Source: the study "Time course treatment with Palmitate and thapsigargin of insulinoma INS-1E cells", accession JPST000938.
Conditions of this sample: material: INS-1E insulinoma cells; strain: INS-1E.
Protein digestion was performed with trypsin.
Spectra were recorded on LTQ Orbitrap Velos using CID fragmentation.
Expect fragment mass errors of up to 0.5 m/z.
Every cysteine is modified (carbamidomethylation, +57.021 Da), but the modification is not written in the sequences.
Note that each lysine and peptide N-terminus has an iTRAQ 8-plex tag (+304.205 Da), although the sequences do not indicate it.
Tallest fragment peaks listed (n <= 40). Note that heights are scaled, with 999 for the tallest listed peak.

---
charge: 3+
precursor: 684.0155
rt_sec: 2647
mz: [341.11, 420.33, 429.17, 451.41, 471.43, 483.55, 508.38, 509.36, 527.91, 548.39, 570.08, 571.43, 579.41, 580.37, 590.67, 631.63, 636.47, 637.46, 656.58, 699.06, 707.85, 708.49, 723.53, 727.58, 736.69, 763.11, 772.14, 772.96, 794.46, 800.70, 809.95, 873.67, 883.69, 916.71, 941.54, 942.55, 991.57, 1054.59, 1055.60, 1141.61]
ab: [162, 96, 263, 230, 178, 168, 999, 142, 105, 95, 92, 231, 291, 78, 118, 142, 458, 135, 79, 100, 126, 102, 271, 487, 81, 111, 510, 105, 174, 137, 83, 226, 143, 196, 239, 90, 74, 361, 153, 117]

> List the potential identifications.
- DTCIM(+15.99)ISGESGAGK | 0.99

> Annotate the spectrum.
451.41 = y1, 508.38 = y2, 579.41 = y3, 636.47 = y4, 723.53 = y5, 420.33 = b1, 794.46 = b4, 941.54 = b5, 471.43 = b5^2, 1054.59 = b6, 1141.61 = b7, 571.43 = b7^2, 707.85 = b10^2, 736.69 = b11^2, 772.14 = b12^2, 800.70 = b13^2, 699.06 = b10-18^2, 727.58 = b11-18^2, 763.11 = b12-18^2, 509.36 = y2 iso1, 580.37 = y3 iso1, 637.46 = y4 iso1, 942.55 = b5 iso1, 1055.60 = b6 iso1

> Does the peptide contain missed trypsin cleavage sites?
None were missed.